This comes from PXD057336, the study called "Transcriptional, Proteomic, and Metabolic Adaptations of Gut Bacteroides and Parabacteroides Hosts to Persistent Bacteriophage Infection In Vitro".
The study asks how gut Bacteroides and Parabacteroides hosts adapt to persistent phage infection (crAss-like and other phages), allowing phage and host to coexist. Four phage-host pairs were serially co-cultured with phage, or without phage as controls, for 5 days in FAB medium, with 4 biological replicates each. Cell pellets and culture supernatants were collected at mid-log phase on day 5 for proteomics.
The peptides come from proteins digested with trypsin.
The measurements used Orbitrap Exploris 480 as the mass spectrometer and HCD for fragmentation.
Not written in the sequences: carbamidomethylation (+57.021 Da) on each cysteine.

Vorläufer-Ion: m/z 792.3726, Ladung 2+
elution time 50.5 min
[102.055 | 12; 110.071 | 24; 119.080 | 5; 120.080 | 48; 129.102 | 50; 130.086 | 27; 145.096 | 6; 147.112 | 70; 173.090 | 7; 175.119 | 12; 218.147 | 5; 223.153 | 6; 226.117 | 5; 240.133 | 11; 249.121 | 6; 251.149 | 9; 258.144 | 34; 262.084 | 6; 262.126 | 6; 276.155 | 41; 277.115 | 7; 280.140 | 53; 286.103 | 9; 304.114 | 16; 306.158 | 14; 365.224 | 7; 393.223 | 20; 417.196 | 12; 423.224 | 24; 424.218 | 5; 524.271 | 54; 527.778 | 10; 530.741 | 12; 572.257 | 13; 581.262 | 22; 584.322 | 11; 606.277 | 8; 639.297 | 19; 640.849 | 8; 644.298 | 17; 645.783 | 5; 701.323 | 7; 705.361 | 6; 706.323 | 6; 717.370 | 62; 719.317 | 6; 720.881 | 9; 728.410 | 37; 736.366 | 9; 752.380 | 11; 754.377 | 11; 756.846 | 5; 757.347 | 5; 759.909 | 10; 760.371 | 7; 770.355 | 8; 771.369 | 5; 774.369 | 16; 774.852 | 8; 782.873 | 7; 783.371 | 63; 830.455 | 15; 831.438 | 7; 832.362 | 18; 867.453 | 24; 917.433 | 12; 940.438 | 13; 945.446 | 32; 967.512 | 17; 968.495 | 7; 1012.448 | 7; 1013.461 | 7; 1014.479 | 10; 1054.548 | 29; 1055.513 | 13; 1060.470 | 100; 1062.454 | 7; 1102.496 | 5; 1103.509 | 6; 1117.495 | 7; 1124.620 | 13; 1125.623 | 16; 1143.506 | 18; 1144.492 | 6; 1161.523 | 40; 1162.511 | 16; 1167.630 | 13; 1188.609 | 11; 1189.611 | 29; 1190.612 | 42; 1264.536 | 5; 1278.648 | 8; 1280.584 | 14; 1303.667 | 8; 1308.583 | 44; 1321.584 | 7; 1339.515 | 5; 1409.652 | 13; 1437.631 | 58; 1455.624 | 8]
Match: ATAERDGMIDTFEK, probability 99%
Modifications: none
Formula: C66H106N18O25S
Calculated monoisotopic mass: 1582.7297 Da
Precursor mass error: +0.6 ppm
Backbone bonds with an ion: 10 of 13
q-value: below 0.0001
Order not shown by the fragments: A3-D6
Marked peaks:
102.055 → imm(E)
120.080 → imm(F)
129.102 → y1-H2O
130.086 → y1-NH3
145.096 → a2
147.112 → y1
173.090 → b2
226.117 → b3-H2O
249.121 → internal-TF
258.144 → y2-H2O
276.155 → y2
423.224 → y3
524.271 → y4
530.741 → b10(2+)
572.257 → b11-H2O(2+)
581.262 → b11(2+)
639.297 → y5
644.298 → b6
645.783 → b12-H2O(2+)
701.323 → b7
706.323 → y12(2+)
719.317 → b13(2+)
752.380 → y6
756.846 → y13(2+)
757.347 → y13(2+) isotope
783.371 → precursor-H2O(2+)
832.362 → b8
940.438 → y8
945.446 → b9
1060.470 → b10
1143.506 → b11-H2O
1144.492 → b11-NH3
1161.523 → b11
1280.584 → a12
1308.583 → b12
1437.631 → b13
Likely co-fragmented peptide: SSEILSHIPKGEMR, charge 2, m/z 792.41; its peaks: y1 175.119, b3 304.114, y2 306.158, b4 417.196, y6 717.370, b7 754.377, y7 830.455, b8 867.453, y8 967.512, y9 1054.548, y10 1167.630